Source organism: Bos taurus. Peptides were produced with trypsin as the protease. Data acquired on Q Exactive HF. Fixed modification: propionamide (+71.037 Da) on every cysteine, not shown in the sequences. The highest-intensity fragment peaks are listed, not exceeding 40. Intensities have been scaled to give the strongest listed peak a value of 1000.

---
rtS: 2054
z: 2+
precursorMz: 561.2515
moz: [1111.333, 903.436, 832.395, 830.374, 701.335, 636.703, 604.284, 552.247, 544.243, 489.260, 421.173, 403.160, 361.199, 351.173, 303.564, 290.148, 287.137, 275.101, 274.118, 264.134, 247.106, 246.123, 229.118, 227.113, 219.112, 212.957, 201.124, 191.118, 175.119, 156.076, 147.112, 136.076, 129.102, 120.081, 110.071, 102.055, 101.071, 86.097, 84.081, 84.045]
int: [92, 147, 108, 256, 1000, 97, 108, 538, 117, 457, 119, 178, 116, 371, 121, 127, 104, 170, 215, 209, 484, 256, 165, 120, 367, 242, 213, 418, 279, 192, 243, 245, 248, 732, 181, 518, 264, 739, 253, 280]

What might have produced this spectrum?
QYEPDQWR - 99%

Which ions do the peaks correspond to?
175.12: y1, 361.20: y2, 489.26: y3, 604.28: y4, 701.34: y5, 351.17: y5^2, 830.37: y6, 421.17: b3, 274.12: b2-H2O, 275.10: b2-NH3, 403.16: b3-H2O, 101.07: a1, 264.13: a2, 552.25: prec-H2O^2, 84.05: imm. E-H2O, 102.06: imm. E, 136.08: imm. Y

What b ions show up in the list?
b3.

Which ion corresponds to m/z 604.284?
That peak, m/z 604.284, is y4: the last 4 residues (DQWR), charge 1+.